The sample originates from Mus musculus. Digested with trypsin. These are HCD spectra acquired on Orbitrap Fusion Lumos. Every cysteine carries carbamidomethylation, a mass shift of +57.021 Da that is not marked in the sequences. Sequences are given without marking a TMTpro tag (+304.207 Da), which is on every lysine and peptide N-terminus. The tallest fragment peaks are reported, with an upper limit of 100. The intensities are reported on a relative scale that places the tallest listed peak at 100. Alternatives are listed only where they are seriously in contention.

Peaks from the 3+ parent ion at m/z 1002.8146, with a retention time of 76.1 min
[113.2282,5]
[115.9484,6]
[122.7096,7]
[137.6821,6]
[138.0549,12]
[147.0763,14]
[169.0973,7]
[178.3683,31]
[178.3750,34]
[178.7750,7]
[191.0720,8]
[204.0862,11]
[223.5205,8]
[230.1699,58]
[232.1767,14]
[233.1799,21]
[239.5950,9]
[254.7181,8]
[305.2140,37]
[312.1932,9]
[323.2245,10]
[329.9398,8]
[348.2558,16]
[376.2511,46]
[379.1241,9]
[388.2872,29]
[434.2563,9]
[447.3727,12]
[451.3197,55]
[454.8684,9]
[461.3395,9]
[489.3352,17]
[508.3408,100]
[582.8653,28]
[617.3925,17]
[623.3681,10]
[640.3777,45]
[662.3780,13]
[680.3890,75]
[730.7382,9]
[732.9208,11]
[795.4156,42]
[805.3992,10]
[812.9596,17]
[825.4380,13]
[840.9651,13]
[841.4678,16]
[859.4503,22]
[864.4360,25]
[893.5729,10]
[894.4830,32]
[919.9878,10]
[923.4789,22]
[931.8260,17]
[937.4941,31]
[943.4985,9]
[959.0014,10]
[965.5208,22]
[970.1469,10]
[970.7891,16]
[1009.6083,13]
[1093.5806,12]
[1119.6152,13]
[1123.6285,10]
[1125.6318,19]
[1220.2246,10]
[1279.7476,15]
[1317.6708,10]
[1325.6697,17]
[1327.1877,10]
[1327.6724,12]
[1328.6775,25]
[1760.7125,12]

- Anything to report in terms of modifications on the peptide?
  Yes. Reportable: phosphorylation on S9 and phosphorylation on S11.

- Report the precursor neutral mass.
  3005.422 Da [(m/z − 1.00728) × 3].

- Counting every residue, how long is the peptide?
  It contains 19 residues.

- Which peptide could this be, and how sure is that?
  AIQKDDGQS[Phospho]DS[Phospho]QAVDGDGK
Chance of being right: 99%

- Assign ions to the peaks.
  451.3197 y1, 508.3408 y2, 623.3681 y3, 680.3890 y4, 795.4156 y5, 894.4830 y6, 965.5208 y7, 1093.5806 y8, 376.2511 b1, 489.3352 b2, 617.3925 b3, 582.8653 b5²⁺, 1279.7476 b6, 640.3777 b6²⁺, 732.9208 b8²⁺, 662.3780 y4-H2O, 348.2558 a1, 461.3395 a2, 970.1469 parent-H3PO4³⁺, 305.2140 tag ion

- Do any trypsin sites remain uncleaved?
  Yes, 1; the enzyme did not cut after K4.

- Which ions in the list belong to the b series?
  b1, b2, b3, b5, b6 and b8.